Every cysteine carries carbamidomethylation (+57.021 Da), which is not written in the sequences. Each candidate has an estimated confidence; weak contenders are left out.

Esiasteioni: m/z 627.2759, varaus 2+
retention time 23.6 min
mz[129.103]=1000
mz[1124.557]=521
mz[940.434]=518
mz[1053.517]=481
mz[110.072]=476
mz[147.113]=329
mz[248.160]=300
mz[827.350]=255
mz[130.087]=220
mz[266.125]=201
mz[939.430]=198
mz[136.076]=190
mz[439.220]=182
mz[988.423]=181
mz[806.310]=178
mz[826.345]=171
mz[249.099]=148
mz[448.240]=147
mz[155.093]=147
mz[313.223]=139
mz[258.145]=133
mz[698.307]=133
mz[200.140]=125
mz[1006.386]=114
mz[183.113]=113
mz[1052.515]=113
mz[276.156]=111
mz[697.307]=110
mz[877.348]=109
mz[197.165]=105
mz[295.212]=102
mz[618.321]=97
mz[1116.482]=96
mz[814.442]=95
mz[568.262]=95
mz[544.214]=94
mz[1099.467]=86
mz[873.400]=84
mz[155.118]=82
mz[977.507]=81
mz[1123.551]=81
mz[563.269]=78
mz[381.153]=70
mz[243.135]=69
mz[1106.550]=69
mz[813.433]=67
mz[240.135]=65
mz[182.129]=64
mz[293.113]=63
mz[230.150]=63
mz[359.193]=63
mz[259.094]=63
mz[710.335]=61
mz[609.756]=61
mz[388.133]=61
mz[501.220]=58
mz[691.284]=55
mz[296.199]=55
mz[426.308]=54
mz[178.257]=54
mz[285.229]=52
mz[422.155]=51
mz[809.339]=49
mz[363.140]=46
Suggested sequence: HQDYFDAETK
Confidence in the match: 0.99
PTMs: none
Formula: C55H76N14O20
Calculated mass: 1252.5360 Da
Error: +1.0 ppm
Bonds covered: 9 of 9
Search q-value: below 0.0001
Stretches of unproven order: none
Fragment annotation: {"110.072": "immonium H", "129.103": "y1-H2O", "130.087": "y1-NH3", "136.076": "immonium Y", "147.113": "y1", "230.150": "y2-H2O", "248.160": "y2", "249.099": "b2-NH3", "266.125": "b2", "359.193": "y3-H2O", "363.140": "b3-H2O", "381.153": "b3", "448.240": "y4", "544.214": "b4", "563.269": "y5", "691.284": "b5", "710.335": "y6", "806.310": "b6", "873.400": "y7", "877.348": "b7", "988.423": "y8", "1006.386": "b8", "1099.467": "y9-NH3", "1116.482": "y9"}
Likely also present: KAILEEEYEK/2 at m/z 626.33, with b2 200.140, y2 276.156, b3 313.223, b4 426.308, y3 439.220, y4 568.262, y5 697.307, b7 813.433, y6 826.345, y7 939.430, y8 1052.515, y9 1123.551

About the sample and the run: The sample derives from Moorella thermoacetica ATCC 39073. The sample: strain: ATCC 39073. Peptides were generated by digestion with trypsin. Instrument: Orbitrap Fusion Lumos (fragmentation by HCD).